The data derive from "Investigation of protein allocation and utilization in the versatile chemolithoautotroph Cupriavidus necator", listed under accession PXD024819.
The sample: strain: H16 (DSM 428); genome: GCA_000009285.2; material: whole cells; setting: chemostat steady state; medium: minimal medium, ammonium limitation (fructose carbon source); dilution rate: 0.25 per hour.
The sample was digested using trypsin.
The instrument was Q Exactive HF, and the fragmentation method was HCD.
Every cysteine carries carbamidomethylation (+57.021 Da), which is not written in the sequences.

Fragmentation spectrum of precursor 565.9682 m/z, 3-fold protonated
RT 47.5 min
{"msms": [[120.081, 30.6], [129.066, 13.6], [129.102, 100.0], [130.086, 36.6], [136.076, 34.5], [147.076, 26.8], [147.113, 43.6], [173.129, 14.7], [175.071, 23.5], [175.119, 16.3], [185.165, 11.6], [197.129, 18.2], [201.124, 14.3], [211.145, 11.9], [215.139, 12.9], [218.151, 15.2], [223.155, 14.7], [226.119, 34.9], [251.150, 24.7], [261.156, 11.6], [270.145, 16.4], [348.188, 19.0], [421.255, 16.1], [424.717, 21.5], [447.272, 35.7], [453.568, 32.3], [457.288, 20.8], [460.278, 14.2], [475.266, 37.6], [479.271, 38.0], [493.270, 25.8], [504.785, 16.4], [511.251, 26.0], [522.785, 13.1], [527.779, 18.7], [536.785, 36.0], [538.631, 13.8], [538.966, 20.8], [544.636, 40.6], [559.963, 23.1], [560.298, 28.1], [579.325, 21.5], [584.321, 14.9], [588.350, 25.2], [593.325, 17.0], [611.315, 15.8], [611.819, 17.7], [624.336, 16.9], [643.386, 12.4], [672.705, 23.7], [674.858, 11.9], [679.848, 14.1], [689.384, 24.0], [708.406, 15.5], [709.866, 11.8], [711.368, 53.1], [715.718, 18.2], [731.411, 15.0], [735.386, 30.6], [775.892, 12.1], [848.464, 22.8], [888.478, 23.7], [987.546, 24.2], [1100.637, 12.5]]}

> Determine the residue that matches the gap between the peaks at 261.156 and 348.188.
With a residue mass of 87.032, serine (S) matches the gap of 87.032.

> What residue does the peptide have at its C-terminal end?
K, lysine.

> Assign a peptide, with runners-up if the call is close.
[Gln->pyro-Glu]-QLLHLM[Oxidation]IHSLYSNK, probability 99%

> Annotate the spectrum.
129.10 (y1-18), 711.37 (y6), 147.11 (y1), 544.64 (prec-64^3), 475.27 (b4), 130.09 (y1-17), 536.79 (b9^2), 447.27 (a4), 136.08 (imm. Y), 453.57 (y11^3), 735.39 (b6), 560.30 (prec-17^3), 511.25 (y4), 493.27 (b8^2), 588.35 (b5), 251.15 (internal LH), 559.96 (prec-18^3), 848.46 (b7), 424.72 (y7^2), 348.19 (y3), 527.78 (b9-18^2), 197.13 (a2), 611.82 (y10^2 isotope), 593.33 (b10^2), 624.34 (y5), 611.32 (y10^2), 584.32 (b10-18^2), 223.16 (internal LH-28), 173.13 (internal SL-28), 201.12 (internal SL), 679.85 (y11^2), 674.86 (b11^2), 709.87 (b12-17^2), 261.16 (y2)
Likely interfering peptide: SSLVAHLVAQTQLEAK/3 at m/z 565.65, with 175.07 (b2), 218.15 (y2), 460.28 (y4), 689.38 (y6), 708.41 (b7), 888.48 (y8), 987.55 (y9), 1100.64 (y10)